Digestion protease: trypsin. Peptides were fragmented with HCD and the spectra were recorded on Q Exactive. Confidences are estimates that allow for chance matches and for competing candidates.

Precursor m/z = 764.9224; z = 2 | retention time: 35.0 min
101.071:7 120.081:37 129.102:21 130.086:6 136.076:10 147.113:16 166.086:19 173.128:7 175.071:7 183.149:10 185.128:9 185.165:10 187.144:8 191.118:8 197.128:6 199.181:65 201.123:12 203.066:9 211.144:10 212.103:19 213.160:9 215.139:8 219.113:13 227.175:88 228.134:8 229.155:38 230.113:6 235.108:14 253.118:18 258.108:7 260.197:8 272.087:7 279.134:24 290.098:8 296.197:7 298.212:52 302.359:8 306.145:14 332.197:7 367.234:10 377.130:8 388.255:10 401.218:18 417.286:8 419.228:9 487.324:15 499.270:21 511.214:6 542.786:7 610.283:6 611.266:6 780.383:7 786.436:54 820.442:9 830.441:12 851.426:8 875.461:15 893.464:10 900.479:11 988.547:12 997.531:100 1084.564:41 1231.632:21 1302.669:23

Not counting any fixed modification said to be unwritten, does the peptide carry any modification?
No reportable modification.

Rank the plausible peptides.
ILAFSPNPSDVQIK
Chance of being right: 99%

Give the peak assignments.
101.07 is immonium Q, 120.08 is immonium F, 129.10 is y1-H2O, 130.09 is y1-NH3, 147.11 is y1, 175.07 is int. SD-CO, 185.13 is int. LA, 191.12 is int. AF-CO, 199.18 is a2, 203.07 is int. SD, 212.10 is int. PN, 219.11 is int. AF, 227.18 is b2, 228.13 is int. VQ, 235.11 is int. FS, 260.20 is y2, 298.21 is b3, 306.15 is int. AFS, 332.20 is int. LAF, 388.26 is y3, 419.23 is int. LAFS, 487.32 is y4, 499.27 is y9++, 511.21 is int. PNPSD, 542.79 is y10++, 610.28 is int. PNPSDV, 786.44 is y7, 900.48 is y8, 997.53 is y9, 1084.56 is y10, 1231.63 is y11, 1302.67 is y12

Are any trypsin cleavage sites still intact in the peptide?
None present.

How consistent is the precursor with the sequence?
With a calculated m/z of 764.9221, the error comes to +0.4 ppm.

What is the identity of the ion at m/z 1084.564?
The m/z 1084.564 peak is y10, meaning the last 10 residues (SPNPSDVQIK), charge 1+.

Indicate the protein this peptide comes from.
FecR domain-containing protein (JBK99_00975, A0AAN5PXK8), residues 82 to 95 (other genes whose proteins hold it: 2).